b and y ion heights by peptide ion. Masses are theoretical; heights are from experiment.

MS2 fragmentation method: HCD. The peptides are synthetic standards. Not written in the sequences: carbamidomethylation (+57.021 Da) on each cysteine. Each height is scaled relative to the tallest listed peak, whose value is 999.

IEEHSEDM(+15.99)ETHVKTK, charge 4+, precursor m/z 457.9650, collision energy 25
243.134; 70 = b(2)
248.160; 10 = y(2)
255.121; 20 = b(4)++
306.695; 10 = y(5)++
357.219; 60 = y(6)++
376.255; 10 = y(3)
440.875; 20 = y(11)+++
475.324; 30 = y(4)
486.561; 80 = y(12)+++
495.258; 40 = y(8)++
509.235; 20 = b(4)
529.575; 270 = y(13)+++
552.771; 50 = y(9)++
558.711; 10 = b(9)++
561.582; 40 = b(14)+++
572.590; 999 = y(14)+++
612.383; 20 = y(5)
617.293; 20 = y(10)++
660.809; 80 = y(11)++
729.338; 30 = y(12)++

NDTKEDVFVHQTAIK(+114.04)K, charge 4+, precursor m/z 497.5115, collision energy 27
147.113; 180 = y(1)
230.077; 170 = b(2)
389.251; 110 = y(2)
470.272; 320 = y(7)++
502.335; 50 = y(3)
519.806; 200 = y(8)++
552.974; 120 = y(13)+++
573.372; 60 = y(4)
586.656; 370 = y(14)+++
593.341; 400 = y(9)++
624.999; 999 = y(15)+++
642.875; 140 = y(10)++
674.420; 130 = y(5)
700.388; 140 = y(11)++
703.289; 230 = b(6)
743.352; 70 = b(13)++
764.910; 250 = y(12)++
802.358; 100 = b(7)
939.537; 60 = y(7)
949.426; 70 = b(8)

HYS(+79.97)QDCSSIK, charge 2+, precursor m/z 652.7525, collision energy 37
147.113; 470 = y(1)
260.197; 150 = y(2)
301.130; 999 = b(2)
347.229; 130 = y(3)
356.110; 40 = b(5)++
434.261; 120 = y(4)
594.292; 260 = y(5)
709.319; 90 = y(6)
711.213; 200 = b(5)
837.377; 100 = y(7)
1004.375; 40 = y(8)

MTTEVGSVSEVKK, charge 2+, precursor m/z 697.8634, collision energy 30
147.113; 50 = y(1)
233.095; 170 = b(2)
275.208; 110 = y(2)
334.143; 90 = b(3)
374.276; 80 = y(3)
463.186; 180 = b(4)
466.774; 60 = y(9)++
503.319; 10 = y(4)
531.295; 50 = y(10)++
562.254; 40 = b(5)
581.819; 230 = y(11)++
590.351; 140 = y(5)
632.343; 160 = y(12)++
689.419; 60 = y(6)
776.451; 140 = y(7)
833.473; 999 = y(8)
932.541; 509 = y(9)
1061.584; 250 = y(10)
1162.631; 350 = y(11)
1263.679; 80 = y(12)

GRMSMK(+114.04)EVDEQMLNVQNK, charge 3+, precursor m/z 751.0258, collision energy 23
147.113; 240 = y(1)
261.156; 539 = y(2)
358.208; 330 = y(6)++
389.214; 340 = y(3)
467.715; 230 = b(7)++
488.283; 270 = y(4)
517.250; 390 = b(8)++
563.243; 200 = b(5)
574.763; 529 = b(9)++
602.326; 719 = y(5)
639.284; 519 = b(10)++
703.314; 709 = b(11)++
715.410; 999 = y(6)
768.834; 769 = b(12)++
805.381; 220 = b(6)
825.376; 669 = b(13)++
846.450; 999 = y(7)
882.397; 480 = b(14)++
931.932; 709 = b(15)++
934.423; 240 = b(7)
974.509; 549 = y(8)
995.961; 390 = b(16)++
1052.982; 230 = b(17)++
1103.551; 430 = y(9)
1218.578; 609 = y(10)

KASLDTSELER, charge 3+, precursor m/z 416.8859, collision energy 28
175.119; 240 = y(1)
200.139; 30 = b(2)
209.126; 40 = y(3)++
258.145; 20 = b(5)++
287.171; 30 = b(3)
304.162; 240 = y(2)
317.164; 40 = y(5)++
400.255; 100 = b(4)
417.246; 999 = y(3)
515.282; 280 = b(5)
546.288; 460 = y(4)
616.330; 130 = b(6)
633.320; 340 = y(5)
703.362; 60 = b(7)
734.368; 60 = y(6)
832.405; 50 = b(8)

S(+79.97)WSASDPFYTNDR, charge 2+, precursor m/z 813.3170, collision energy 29
175.119; 80 = y(1)
354.085; 160 = b(2)
404.189; 50 = y(3)
441.117; 80 = b(3)
456.714; 60 = y(7)++
505.237; 190 = y(4)
668.300; 100 = y(5)
815.368; 50 = y(6)
912.421; 999 = y(7)
1027.448; 180 = y(8)
1114.480; 290 = y(9)
1185.517; 200 = y(10)
1272.549; 160 = y(11)

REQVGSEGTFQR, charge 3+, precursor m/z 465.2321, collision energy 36
175.119; 270 = y(1)
207.608; 60 = b(3)++
225.627; 90 = y(3)++
257.143; 10 = b(4)++
285.653; 10 = b(5)++
286.151; 320 = b(2)
303.178; 340 = y(2)
369.182; 10 = y(6)++
414.210; 999 = b(3)
450.246; 360 = y(3)
513.278; 210 = b(4)
551.294; 170 = y(4)
570.299; 380 = b(5)
608.315; 639 = y(5)
657.331; 170 = b(6)
737.358; 130 = y(6)
786.374; 60 = b(7)
824.390; 80 = y(7)
843.396; 50 = b(8)
881.411; 70 = y(8)

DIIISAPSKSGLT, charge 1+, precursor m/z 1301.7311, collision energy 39
229.118; 999 = b(2)
342.202; 579 = b(3)
455.286; 60 = b(4)
505.298; 120 = y(5)
542.318; 170 = b(5)
592.330; 40 = y(6)
613.356; 20 = b(6)
689.383; 160 = y(7)
760.420; 10 = y(8)
1069.589; 10 = b(11)

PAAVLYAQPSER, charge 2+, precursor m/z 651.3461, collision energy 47
169.097; 959 = b(2)
175.119; 310 = y(1)
240.134; 999 = b(3)
304.162; 30 = y(2)
339.203; 100 = b(4)
391.194; 20 = y(3)
488.246; 170 = y(4)
616.305; 20 = y(5)
687.342; 90 = y(6)
850.405; 110 = y(7)
963.489; 90 = y(8)
1062.558; 20 = y(9)
1133.595; 20 = y(10)

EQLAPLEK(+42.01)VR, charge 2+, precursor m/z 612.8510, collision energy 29
175.119; 30 = y(1)
258.108; 170 = b(2)
274.187; 10 = y(2)
371.193; 120 = b(3)
392.240; 200 = y(6)++
427.758; 40 = y(7)++
442.230; 30 = b(4)
444.293; 20 = y(3)
539.282; 10 = b(5)
573.336; 50 = y(4)
686.420; 30 = y(5)
783.472; 999 = y(6)
854.509; 230 = y(7)
967.594; 200 = y(8)

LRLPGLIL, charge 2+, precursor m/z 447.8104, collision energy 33
132.102; 190 = y(1)
245.186; 80 = y(2)
269.179; 10 = b(5)++
270.192; 30 = b(2)
325.721; 50 = b(6)++
383.277; 30 = b(3)
537.351; 210 = b(5)
650.435; 999 = b(6)
763.519; 170 = b(7)

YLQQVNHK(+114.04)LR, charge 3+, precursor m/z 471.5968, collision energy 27
175.119; 130 = y(1)
277.155; 200 = b(2)
288.203; 110 = y(2)
334.204; 80 = y(4)++
391.225; 100 = y(5)++
405.213; 50 = b(3)
440.759; 140 = y(6)++
504.789; 230 = y(7)++
530.341; 190 = y(3)
568.818; 999 = y(8)++
625.360; 889 = y(9)++
667.400; 140 = y(4)
781.443; 190 = y(5)
880.511; 180 = y(6)
1008.570; 70 = y(7)

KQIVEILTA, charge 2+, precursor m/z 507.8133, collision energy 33
191.103; 899 = y(2)
257.161; 40 = b(2)
299.682; 10 = b(5)++
304.187; 30 = y(3)
356.224; 40 = b(6)++
370.245; 130 = b(3)
463.289; 70 = b(8)++
469.313; 120 = b(4)
598.356; 430 = b(5)
711.440; 999 = b(6)
824.524; 470 = b(7)